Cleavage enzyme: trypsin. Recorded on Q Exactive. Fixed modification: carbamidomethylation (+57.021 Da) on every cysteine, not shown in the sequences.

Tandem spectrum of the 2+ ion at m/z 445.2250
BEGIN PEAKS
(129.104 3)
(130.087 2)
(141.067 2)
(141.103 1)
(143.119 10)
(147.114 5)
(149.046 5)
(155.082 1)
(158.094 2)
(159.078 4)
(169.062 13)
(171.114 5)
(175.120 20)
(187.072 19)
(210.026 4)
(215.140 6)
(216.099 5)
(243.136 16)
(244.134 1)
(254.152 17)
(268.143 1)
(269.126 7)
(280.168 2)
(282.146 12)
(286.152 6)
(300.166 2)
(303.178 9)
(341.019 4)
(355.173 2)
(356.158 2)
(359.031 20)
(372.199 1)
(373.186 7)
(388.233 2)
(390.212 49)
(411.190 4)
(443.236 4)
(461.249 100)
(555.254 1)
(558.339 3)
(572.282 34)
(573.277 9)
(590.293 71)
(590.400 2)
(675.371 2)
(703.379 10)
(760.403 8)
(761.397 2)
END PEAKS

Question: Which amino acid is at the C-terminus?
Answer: Residue: arginine (R).

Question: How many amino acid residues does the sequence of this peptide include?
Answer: Its length is 8 residues.

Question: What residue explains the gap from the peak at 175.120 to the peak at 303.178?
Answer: Difference 128.058, in line with glutamine (Q) (residue mass 128.059).

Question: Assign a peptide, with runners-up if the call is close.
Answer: EGLEASQR [confident, 99%]

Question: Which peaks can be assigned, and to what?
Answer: 175.12 is y1 | 303.18 is y2 | 390.21 is y3 | 461.25 is y4 | 590.29 is y5 | 703.38 is y6 | 760.40 is y7 | 187.07 is b2 | 158.09 is y1-NH3 | 286.15 is y2-NH3 | 372.20 is y3-H2O | 373.19 is y3-NH3 | 443.24 is y4-H2O | 572.28 is y5-H2O | 169.06 is b2-H2O | 282.15 is b3-H2O | 411.19 is b4-H2O | 159.08 is a2 | 143.12 is internal GL-CO | 171.11 is internal GL | 215.14 is internal LE-CO | 216.10 is internal SQ | 243.14 is internal LE

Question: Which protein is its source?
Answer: TSA1-like protein (NAI2, Q9LSB4), residues 644 to 651 (other genes whose proteins hold it: 2).

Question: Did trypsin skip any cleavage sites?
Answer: No.

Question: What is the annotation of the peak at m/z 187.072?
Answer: m/z 187.072, ion b2, the first 2 residues (EG), charge 1+.